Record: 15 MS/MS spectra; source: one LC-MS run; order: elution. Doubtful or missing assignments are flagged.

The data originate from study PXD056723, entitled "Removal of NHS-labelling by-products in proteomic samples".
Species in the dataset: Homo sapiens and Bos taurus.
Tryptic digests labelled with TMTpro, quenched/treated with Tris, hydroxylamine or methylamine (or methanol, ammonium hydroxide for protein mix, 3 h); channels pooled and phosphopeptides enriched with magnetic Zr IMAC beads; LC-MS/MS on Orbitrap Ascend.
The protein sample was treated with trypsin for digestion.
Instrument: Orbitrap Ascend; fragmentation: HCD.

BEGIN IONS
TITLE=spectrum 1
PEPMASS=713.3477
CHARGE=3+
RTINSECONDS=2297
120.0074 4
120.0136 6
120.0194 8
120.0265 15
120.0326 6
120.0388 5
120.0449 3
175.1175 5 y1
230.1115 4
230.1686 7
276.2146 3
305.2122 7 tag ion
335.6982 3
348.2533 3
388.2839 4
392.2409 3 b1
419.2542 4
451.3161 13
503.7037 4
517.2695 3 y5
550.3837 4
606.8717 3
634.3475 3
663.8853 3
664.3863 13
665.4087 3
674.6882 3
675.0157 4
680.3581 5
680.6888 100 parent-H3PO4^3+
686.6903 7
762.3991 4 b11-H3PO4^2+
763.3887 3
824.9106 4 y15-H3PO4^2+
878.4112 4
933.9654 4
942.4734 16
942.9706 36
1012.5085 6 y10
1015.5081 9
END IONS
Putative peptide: (tmtpro)-SPS(ph)WQRPNQGVPSTGR (prob. 0.65) or (tmtpro)-S(ph)PSWQRPNQGVPSTGR (prob. 0.25)
These differ only in where the modification sits.

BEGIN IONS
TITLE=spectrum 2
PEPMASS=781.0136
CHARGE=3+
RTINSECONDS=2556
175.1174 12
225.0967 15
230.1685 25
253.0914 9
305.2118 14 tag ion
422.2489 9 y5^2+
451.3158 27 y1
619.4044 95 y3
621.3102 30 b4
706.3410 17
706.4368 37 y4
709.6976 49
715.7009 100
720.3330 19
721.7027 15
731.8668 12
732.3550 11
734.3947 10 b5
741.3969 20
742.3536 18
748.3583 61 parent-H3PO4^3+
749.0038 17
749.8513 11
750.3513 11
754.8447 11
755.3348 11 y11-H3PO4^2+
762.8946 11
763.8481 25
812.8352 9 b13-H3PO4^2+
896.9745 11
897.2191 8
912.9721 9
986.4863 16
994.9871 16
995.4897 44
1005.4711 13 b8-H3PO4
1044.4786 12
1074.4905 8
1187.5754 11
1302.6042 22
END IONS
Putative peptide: (tmtpro)-GSGDIS(ph)SDS(ph)IDHSPAK(tmtpro) (prob. 0.45) or (tmtpro)-GSGDISS(ph)DS(ph)IDHSPAK(tmtpro) (prob. 0.40) or (tmtpro)-GSGDIS(ph)S(ph)DSIDHSPAK(tmtpro) (prob. 0.05)
These differ only in where the modification sits.

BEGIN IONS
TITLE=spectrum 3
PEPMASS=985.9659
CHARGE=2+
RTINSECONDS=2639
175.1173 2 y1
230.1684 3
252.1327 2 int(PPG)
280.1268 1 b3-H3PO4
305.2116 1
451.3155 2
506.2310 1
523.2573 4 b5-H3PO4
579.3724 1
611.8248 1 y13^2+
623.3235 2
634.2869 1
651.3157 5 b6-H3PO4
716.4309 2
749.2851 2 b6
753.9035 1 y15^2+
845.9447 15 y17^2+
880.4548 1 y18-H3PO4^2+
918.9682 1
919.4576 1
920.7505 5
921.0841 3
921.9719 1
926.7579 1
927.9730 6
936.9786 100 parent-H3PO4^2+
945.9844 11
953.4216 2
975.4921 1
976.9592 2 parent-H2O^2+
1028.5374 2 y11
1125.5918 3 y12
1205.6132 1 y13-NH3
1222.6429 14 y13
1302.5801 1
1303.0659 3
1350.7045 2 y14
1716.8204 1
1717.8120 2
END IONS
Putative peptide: (ac)-AS(ph)PSRQPPPGGSGLLQGSR (prob. 0.98)

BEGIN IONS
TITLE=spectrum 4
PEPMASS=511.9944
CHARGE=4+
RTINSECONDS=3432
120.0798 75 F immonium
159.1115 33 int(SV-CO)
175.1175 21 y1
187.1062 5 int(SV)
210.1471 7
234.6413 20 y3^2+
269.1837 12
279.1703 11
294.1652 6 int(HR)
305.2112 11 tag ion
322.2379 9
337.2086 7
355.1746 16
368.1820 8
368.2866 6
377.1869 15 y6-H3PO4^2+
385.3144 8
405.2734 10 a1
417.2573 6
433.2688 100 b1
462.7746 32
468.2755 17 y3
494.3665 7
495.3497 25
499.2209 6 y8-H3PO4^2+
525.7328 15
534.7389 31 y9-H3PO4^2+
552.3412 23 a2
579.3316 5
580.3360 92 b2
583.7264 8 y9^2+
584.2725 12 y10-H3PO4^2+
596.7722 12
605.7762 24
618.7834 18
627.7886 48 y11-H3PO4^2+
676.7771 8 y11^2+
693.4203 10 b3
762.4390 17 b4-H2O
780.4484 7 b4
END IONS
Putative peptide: (tmtpro)-QFLSVAEDTS(ph)DHRR (prob. 0.75) or (tmtpro)-QFLSVAEDT(ph)SDHRR (prob. 0.25)
These differ only in where the modification sits.

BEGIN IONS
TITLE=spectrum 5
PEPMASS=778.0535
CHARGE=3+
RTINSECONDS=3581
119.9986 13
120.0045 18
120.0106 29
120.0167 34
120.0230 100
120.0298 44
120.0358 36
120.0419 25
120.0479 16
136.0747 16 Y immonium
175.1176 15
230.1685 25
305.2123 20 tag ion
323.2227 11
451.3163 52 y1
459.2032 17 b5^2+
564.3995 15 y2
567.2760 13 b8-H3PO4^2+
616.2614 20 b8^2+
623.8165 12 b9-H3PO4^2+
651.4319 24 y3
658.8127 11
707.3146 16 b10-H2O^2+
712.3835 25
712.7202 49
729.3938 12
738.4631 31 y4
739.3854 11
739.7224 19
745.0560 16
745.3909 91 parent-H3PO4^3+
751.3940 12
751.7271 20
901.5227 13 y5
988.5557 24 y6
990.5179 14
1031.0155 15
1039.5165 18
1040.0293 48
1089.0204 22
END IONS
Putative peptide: (tmtpro)-RSSS(ph)DEQGLSYSSLK(tmtpro) (prob. 0.45) or (tmtpro)-RSS(ph)SDEQGLSYSSLK(tmtpro) (prob. 0.30) or (tmtpro)-RS(ph)SSDEQGLSYSSLK(tmtpro) (prob. 0.25)
These differ only in where the modification sits.

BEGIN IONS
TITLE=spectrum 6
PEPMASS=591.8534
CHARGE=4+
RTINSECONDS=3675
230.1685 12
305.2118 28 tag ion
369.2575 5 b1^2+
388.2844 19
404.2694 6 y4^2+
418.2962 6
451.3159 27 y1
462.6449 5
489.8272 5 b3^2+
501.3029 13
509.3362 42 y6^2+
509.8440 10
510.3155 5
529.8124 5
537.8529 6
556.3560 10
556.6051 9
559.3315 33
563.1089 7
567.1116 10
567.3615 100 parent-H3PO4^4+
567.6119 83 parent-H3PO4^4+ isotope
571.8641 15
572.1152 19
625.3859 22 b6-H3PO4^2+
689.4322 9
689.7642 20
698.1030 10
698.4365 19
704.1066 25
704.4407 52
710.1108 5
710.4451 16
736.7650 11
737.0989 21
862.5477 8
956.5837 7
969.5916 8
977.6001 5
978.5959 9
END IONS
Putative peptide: (tmtpro)-K(tmtpro)QITTS(ph)PITVRK(tmtpro) (prob. 0.80) or (tmtpro)-K(tmtpro)QIT(ph)TSPITVRK(tmtpro) (prob. 0.05) or (tmtpro)-K(tmtpro)QITT(ph)SPITVRK(tmtpro) (prob. 0.05)
These differ only in where the modification sits.

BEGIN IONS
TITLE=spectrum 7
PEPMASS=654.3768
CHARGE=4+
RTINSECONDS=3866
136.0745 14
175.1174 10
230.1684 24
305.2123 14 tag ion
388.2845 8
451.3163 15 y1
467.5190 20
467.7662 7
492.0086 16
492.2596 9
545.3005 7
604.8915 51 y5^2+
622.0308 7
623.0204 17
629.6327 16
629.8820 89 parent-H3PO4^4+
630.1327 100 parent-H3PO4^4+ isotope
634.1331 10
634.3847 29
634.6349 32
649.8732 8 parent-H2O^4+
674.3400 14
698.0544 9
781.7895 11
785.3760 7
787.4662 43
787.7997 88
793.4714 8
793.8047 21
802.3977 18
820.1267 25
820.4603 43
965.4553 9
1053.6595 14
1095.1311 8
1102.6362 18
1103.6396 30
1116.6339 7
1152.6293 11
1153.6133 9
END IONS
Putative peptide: (tmtpro)-MLEEK(tmtpro)S(ph)PEK(tmtpro)VK(tmtpro) (prob. 0.60)

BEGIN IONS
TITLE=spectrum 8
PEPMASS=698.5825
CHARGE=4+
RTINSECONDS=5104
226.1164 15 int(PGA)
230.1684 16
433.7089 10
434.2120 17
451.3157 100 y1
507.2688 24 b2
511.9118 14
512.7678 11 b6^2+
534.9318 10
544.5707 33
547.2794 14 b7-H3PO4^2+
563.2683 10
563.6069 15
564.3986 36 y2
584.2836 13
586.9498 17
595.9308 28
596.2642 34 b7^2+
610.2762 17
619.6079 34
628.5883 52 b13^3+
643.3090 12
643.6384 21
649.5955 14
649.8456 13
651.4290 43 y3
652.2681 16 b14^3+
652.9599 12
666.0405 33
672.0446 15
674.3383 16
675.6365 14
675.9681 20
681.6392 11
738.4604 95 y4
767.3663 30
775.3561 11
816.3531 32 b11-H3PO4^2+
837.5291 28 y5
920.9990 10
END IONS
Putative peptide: (tmtpro)-SDVFRDS(ph)FSHS(ph)PGAVSSLK(tmtpro) (prob. 0.75) or (tmtpro)-SDVFRDS(ph)FS(ph)HSPGAVSSLK(tmtpro) (prob. 0.20)
These differ only in where the modification sits.

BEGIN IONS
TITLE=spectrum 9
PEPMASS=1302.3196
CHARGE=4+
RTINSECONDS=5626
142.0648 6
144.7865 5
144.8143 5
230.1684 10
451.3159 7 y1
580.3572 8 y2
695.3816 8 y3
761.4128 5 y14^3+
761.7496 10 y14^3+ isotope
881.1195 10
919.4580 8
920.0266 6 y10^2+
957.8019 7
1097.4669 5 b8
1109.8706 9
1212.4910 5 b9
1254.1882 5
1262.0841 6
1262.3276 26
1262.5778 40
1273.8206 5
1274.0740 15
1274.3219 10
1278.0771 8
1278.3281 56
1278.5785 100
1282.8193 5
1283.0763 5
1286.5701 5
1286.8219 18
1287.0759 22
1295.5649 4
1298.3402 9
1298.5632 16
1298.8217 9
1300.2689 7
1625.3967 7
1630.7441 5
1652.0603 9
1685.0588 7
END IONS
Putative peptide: (tmtpro)-M(ox)ESEGGADDS(ph)AEEGDLLDDDDNEDRGDDQLELIK(tmtpro)DDEK(tmtpro) (prob. 0.60)

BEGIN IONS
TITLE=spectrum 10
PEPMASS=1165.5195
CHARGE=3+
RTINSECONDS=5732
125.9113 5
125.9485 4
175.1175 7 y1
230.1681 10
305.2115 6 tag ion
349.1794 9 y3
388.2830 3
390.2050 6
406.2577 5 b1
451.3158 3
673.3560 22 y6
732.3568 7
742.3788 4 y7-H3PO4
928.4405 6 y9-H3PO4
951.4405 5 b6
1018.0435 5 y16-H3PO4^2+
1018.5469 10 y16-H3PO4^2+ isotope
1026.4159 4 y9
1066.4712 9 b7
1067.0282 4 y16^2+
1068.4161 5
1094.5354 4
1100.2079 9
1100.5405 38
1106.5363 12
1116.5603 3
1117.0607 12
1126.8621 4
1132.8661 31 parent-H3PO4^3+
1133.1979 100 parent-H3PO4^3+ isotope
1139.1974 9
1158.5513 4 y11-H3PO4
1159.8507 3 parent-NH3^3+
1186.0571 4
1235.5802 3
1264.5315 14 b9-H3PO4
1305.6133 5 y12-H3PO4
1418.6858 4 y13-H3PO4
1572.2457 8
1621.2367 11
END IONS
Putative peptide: (tmtpro)-TC(cam)GVNDDES(ph)PSK(tmtpro)IFMVGES(ph)PQVSSR (prob. 0.99)

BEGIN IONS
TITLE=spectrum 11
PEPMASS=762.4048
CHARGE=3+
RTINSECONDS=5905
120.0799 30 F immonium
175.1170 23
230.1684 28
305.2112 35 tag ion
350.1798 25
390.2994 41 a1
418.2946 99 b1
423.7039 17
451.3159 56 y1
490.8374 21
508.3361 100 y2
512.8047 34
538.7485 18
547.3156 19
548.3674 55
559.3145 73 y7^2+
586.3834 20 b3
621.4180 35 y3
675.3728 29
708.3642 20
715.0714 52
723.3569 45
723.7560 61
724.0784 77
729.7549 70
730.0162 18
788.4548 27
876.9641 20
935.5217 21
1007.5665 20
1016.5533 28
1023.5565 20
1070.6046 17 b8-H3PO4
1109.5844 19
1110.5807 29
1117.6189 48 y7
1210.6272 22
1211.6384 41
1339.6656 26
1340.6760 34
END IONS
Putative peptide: (tmtpro)-IPAS(ph)QTSVPFDHLGK(tmtpro) (prob. 0.70) or (tmtpro)-IPASQTS(ph)VPFDHLGK(tmtpro) (prob. 0.10) or (tmtpro)-IPASQT(ph)SVPFDHLGK(tmtpro) (prob. 0.10)
These differ only in where the modification sits.

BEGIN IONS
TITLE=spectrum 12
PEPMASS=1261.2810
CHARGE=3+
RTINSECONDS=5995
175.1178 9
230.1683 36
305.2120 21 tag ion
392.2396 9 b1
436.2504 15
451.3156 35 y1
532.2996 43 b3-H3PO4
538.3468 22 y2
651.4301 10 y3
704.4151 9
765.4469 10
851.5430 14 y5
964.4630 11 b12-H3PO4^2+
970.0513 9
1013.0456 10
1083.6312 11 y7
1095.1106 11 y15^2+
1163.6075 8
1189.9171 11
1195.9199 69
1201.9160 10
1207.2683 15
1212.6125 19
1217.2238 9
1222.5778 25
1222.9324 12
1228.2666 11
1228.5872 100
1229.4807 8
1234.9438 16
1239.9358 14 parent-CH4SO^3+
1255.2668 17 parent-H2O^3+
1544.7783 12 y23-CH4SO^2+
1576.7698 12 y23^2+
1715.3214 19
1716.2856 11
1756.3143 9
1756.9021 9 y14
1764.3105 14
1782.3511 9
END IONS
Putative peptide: (tmtpro)-SGT(ph)PTQDEM(ox)MDK(tmtpro)PTSSSVDTMSLLSK(tmtpro) (prob. 0.50) or (tmtpro)-SGT(ph)PTQDEMM(ox)DK(tmtpro)PTSSSVDTMSLLSK(tmtpro) (prob. 0.35)
These differ only in where the modification sits.

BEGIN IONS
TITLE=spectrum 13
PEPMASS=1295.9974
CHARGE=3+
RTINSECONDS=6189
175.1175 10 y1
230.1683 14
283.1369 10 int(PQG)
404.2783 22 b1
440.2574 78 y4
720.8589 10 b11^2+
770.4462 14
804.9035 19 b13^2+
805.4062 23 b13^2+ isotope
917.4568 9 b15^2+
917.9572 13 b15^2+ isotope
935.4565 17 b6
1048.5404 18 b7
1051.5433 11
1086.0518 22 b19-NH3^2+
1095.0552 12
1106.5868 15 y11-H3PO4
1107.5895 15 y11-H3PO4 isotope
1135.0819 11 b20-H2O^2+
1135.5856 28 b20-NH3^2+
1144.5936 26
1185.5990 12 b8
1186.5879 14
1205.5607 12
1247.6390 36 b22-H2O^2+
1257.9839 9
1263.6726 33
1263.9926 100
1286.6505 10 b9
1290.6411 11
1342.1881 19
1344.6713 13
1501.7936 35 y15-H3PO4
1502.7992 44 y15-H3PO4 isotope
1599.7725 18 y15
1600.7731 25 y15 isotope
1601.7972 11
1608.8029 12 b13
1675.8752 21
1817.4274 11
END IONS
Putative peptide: (tmtpro)-VSGEEELHTGPPAPQGPLSVPQGLPTQSLAS(ph)PPAR (prob. 0.75) or (tmtpro)-VSGEEELHTGPPAPQGPLSVPQGLPTQS(ph)LASPPAR (prob. 0.10)
These differ only in where the modification sits.

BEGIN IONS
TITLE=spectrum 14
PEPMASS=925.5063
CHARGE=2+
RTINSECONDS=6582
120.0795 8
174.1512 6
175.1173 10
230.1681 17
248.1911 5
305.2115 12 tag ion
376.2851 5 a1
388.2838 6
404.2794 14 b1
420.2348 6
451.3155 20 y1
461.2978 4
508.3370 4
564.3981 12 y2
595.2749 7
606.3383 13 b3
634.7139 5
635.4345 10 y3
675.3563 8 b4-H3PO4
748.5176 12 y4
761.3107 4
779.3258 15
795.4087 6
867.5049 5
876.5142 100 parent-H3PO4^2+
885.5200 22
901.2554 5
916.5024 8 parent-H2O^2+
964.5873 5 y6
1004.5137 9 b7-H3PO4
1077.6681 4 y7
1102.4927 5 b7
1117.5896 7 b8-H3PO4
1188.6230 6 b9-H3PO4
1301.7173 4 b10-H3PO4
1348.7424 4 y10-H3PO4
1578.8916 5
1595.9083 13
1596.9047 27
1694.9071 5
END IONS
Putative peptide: (tmtpro)-VSDS(ph)LTDLALK(tmtpro) (prob. 0.98)

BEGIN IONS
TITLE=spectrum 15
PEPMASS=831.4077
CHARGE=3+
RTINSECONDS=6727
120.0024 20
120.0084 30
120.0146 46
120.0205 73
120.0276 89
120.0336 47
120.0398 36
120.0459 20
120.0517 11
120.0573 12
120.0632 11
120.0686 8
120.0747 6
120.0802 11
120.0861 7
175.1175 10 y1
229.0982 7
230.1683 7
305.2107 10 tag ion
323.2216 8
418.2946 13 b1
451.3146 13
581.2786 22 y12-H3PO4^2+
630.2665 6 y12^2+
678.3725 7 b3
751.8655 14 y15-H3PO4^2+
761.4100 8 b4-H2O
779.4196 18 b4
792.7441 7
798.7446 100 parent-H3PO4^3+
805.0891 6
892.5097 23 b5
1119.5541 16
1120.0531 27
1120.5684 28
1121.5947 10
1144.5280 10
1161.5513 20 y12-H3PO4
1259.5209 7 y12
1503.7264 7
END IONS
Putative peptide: (tmtpro)-LMETIPMIPSASTS(ph)RGSSSR (prob. 0.15) or (tmtpro)-LMETIPMIPSASTSRGS(ph)SSR (prob. 0.15) or (tmtpro)-LMETIPMIPS(ph)ASTSRGSSSR (prob. 0.15) or (tmtpro)-LMETIPMIPSASTSRGSS(ph)SR (prob. 0.15)
These differ only in where the modification sits.